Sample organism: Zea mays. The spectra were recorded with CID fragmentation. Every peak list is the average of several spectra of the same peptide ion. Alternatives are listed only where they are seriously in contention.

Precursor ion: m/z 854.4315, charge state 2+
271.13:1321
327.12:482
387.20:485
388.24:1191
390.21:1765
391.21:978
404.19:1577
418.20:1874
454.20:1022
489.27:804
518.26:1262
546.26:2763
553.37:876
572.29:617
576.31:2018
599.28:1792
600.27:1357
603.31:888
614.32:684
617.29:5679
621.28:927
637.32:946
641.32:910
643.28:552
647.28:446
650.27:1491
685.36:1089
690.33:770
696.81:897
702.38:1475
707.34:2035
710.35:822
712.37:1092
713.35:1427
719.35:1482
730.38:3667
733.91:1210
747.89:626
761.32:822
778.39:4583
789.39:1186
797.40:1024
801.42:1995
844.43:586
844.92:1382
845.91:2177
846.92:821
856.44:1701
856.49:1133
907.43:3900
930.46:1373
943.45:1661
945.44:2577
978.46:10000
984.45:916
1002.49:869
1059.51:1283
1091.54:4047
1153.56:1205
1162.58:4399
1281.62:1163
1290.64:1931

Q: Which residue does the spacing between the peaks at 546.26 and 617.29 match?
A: The difference is 71.03, which corresponds to alanine (A), residue mass 71.04.

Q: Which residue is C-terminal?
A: Lysine, symbol K.

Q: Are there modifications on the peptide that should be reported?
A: No modification to report.

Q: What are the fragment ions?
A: [(271.13, "b4"), (388.24, "y4"), (390.21, "a5"), (404.19, "int(GFQA)"), (418.20, "b5"), (518.26, "a6"), (546.26, "b6"), (576.31, "y6"), (599.28, "b7-H2O"), (600.27, "b7-NH3"), (617.29, "b7"), (637.32, "y13-NH3++"), (690.33, "y7-NH3"), (702.38, "a8"), (707.34, "y7"), (710.35, "y14-H2O++"), (712.37, "b8-H2O"), (713.35, "b8-NH3"), (719.35, "y14++"), (730.38, "b8"), (778.39, "y8"), (797.40, "y16++"), (801.42, "b9"), (845.91, "p-NH3++"), (907.43, "y9"), (930.46, "b10"), (978.46, "y10"), (984.45, "b11-NH3"), (1091.54, "y11"), (1162.58, "y12"), (1290.64, "y13")]

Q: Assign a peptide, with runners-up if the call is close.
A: GGVGFQAIAEAMGMAAVK 0.99

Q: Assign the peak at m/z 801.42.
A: The peak at m/z 801.42 is b9: the first 9 residues (GGVGFQAIA), charge 1+.